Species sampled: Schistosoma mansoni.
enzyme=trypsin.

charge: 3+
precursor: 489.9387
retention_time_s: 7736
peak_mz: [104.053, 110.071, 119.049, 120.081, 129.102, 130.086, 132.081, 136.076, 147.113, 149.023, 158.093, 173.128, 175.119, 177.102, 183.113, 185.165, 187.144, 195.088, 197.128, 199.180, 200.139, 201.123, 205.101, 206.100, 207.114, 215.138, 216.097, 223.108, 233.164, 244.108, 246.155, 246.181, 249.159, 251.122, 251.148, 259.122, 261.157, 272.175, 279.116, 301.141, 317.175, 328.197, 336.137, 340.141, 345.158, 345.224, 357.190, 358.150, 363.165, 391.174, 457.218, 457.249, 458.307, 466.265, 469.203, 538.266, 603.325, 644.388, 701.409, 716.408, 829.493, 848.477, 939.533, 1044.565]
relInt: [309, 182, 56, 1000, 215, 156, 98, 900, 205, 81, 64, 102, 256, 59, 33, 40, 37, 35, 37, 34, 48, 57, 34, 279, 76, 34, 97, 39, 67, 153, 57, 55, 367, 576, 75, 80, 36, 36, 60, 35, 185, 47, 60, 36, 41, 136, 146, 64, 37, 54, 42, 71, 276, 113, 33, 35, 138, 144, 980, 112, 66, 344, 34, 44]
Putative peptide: YIFSQILHGYVK (prob. 99%)
Chemical formula: C72H106N16O17 | Theoretical neutral mass: 1466.7922 Da | Precursor mass error: +1.4 ppm | Bonds covered: 6 of 11 | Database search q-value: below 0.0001 | Neutral mass: 1466.794 Da
Ion assignments:
110.07	imm. H
120.08	imm. F
129.10	y1-H2O
130.09	y1-NH3
136.08	imm. Y
147.11	y1
246.18	y2
249.16	a2
345.16	internal FSQ-H2O
358.15	internal HGY
363.17	internal FSQ
457.22	internal HGYV
466.27	y4
603.33	y5
716.41	y6
829.49	y7